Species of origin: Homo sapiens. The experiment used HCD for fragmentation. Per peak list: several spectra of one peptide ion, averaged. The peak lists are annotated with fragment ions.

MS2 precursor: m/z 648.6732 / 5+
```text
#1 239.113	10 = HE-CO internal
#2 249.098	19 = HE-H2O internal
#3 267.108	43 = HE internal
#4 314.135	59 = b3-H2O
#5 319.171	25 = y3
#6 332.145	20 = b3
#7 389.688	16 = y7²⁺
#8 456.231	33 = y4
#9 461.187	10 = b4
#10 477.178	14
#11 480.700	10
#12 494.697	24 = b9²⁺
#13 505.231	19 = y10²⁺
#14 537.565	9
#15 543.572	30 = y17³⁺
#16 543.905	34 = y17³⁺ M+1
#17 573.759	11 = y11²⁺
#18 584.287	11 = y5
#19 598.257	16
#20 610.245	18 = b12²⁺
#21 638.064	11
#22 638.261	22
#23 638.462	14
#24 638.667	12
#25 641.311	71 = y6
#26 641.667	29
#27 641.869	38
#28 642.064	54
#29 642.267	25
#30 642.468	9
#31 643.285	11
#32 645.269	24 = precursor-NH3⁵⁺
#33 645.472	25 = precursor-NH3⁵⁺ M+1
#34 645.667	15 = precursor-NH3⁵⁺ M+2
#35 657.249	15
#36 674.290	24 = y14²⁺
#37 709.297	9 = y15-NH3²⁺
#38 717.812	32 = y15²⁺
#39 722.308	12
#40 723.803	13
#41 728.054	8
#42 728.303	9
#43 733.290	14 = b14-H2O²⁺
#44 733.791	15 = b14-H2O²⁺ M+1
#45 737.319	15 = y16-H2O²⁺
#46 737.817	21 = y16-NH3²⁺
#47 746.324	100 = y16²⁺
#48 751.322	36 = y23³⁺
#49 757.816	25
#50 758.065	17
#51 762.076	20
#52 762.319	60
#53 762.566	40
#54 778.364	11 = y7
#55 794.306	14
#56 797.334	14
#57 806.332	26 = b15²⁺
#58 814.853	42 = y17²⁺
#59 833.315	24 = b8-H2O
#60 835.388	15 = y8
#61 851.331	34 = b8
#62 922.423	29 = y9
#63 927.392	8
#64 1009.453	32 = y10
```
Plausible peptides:
- GHHESSSEHSSGYTQHGSGSGHSSGHGQHGSR (99%)
PTMs: none | Molecular formula: C127H183N51O51 | Matched intensity: 65% | Protein match: Hornerin (HRNR, Q86YZ3) | Species: Homo sapiens